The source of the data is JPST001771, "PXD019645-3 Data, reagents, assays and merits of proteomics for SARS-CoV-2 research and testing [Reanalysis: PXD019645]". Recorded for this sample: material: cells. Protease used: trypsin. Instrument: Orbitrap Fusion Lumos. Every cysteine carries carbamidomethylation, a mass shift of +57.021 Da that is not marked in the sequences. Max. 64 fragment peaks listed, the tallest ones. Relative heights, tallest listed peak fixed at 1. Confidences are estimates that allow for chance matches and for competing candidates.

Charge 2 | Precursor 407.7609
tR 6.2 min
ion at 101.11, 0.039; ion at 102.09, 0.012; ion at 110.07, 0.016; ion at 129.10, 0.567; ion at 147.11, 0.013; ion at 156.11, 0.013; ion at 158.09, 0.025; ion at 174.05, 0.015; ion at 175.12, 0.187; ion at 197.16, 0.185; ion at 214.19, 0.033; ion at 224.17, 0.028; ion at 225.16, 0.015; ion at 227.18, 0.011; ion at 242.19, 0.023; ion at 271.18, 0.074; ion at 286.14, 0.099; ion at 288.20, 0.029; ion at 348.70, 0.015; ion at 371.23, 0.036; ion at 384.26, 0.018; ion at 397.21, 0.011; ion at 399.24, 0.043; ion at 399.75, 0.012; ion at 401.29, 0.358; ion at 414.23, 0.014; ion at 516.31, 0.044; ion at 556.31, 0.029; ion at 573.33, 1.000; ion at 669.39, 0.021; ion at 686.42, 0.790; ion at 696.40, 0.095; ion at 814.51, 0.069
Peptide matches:
* KIGDILR [0.99]
Chemical formula: C36H67N11O10; Calculated monoisotopic mass: 813.5072 Da; Mass error: +0.0 ppm; Matched intensity: 74%; Cleavages seen: 6 of 6; Neutral mass: 813.507 Da; Order not shown by the fragments: none
What each peak is: a1+ 101.11; y1-NH3+ 158.09; y1+ 175.12; a2+ 214.19; b2-H2O+ 224.17; b2-NH3+ 225.16; int(IL) 227.18; b2+ 242.19; y2-NH3+ 271.18; int(IGD) 286.14; y2+ 288.20; y3-NH3+ 384.26; b4-NH3+ 397.21; y3+ 401.29; b4+ 414.23; y4+ 516.31; y5-NH3+ 556.31; y5+ 573.33; y6-NH3+ 669.39; y6+ 686.42; p+ 814.51